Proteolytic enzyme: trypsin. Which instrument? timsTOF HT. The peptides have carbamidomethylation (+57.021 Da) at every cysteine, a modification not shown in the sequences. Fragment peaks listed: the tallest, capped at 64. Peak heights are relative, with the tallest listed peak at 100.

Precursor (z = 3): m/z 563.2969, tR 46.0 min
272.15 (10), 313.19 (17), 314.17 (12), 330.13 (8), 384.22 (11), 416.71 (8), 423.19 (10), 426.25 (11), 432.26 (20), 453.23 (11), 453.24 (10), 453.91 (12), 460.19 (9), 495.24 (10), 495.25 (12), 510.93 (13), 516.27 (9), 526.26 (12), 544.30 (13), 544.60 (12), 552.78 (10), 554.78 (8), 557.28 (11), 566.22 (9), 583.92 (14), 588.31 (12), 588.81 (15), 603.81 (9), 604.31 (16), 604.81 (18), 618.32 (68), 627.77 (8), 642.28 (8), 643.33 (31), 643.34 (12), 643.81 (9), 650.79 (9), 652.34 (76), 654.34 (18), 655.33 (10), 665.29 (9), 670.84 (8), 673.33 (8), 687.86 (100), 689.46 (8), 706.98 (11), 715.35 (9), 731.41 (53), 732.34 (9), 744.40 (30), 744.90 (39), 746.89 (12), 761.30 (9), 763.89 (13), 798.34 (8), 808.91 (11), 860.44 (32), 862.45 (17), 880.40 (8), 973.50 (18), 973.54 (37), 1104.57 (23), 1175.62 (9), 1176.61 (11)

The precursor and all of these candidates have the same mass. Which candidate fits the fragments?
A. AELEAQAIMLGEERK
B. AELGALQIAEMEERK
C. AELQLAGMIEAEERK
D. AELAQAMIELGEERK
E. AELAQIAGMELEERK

D, sequence AELAQAMIELGEERK. b and y ions with a match: 8 for A, 5 for B, 5 for C, 15 for D and 8 for E.

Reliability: almost certain
Peak labels: y4-H2O^2+ = 272.15; internal LAQ = 313.19; b3 = 314.17; y3 = 432.26; b5-H2O = 495.25; y9^2+ = 552.78; p-H2O^3+ = 557.28; y10^2+ = 588.31; y10^2+ 13C = 588.81; y5 = 618.32; y11-H2O^2+ = 643.33; y11-NH3^2+ = 643.81; y11^2+ = 652.34; y12^2+ = 687.86; b7 = 715.35; y6 = 731.41; y13^2+ = 744.40; y13^2+ 13C = 744.90; y14^2+ = 808.91; y7 = 860.44; y8 = 973.54; y9 = 1104.57; y10 = 1175.62